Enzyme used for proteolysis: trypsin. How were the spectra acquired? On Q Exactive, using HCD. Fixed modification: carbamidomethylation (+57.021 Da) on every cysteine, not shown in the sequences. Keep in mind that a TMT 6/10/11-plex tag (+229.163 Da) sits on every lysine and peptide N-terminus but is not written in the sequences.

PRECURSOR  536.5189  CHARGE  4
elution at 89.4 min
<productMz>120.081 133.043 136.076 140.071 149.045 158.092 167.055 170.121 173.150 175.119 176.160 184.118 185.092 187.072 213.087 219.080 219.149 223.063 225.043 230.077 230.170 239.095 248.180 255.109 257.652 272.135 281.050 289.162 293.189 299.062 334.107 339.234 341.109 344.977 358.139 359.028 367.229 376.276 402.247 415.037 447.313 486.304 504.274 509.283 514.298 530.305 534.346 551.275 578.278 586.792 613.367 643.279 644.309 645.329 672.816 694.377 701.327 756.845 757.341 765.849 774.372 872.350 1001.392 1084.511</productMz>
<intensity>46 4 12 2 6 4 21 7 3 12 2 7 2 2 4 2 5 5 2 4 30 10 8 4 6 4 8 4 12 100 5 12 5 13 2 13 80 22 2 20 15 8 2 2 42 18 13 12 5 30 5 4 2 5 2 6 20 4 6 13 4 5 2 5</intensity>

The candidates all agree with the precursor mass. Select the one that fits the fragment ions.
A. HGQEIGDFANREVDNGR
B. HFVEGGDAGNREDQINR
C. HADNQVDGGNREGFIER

Chosen: B (HFVEGGDAGNREDQINR). Matched b and y ions: 3 for A, 17 for B and 3 for C.

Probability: 0.99
Fragment assignments: {"imm. F": 120.08, "y1-NH3": 158.09, "y1": 175.12, "b1^2+": 184.12, "EG internal": 187.07, "GGD internal": 230.08, "cleaved tag": 230.17, "b2^2+": 257.65, "y2-NH3": 272.14, "y2": 289.16, "a1": 339.23, "DAGN internal": 358.14, "b1": 367.23, "y3": 402.25, "a2": 486.30, "b2": 514.30, "y4": 530.31, "y9^2+": 551.28, "y10-NH3^2+": 578.28, "y10^2+": 586.79, "b3": 613.37, "y11^2+": 644.31, "y5": 645.33, "y12^2+": 672.82, "y13^2+": 701.33, "y14-H2O^2+": 756.85, "y6-NH3": 757.34, "y14^2+": 765.85, "y6": 774.37, "y9-NH3": 1084.51}